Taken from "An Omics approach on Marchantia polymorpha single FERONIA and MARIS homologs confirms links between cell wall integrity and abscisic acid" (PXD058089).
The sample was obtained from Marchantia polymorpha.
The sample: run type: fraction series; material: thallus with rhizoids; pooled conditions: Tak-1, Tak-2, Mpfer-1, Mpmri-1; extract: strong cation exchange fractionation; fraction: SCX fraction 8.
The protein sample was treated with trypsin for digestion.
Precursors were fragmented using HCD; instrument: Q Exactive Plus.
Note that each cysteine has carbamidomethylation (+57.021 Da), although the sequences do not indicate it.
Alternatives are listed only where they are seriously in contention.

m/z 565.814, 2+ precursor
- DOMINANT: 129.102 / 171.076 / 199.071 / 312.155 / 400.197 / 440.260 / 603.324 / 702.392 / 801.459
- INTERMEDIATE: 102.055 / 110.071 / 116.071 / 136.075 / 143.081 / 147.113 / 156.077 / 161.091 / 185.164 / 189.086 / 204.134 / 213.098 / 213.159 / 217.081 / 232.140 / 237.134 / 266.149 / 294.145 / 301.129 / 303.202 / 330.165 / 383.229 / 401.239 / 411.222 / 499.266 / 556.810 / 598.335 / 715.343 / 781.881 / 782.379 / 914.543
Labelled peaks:
- a1, 102.055
- Imm-H, 110.071
- y1-H2O, 129.102
- Imm-Y, 136.075
- y1, 147.113
- internal LV-CO, 185.164
- a2, 189.086
- b2-H2O, 199.071
- y2, 204.134
- internal LV, 213.159
- b2, 217.081
- internal HV, 237.134
- internal YH, 301.129
- y3, 303.202
- b3-H2O, 312.155
- b3, 330.165
- internal VYH, 400.197
- b4-H2O, 411.222
- y4, 440.260
- internal VVYH, 499.266
- p-H2O 2+, 556.810
- y5, 603.324
- y6, 702.392
- y7, 801.459
- y8, 914.543
Candidate sequences:
1. ESLVVYHVGK (secure)
Modified residues: none; Calculated monoisotopic mass: 1129.6132 Da; Intensity explained: 77%; Cleavages seen: 8 of 9; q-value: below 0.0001; Observed mass: 1129.613 Da; Residues the ladder does not order: E1-S2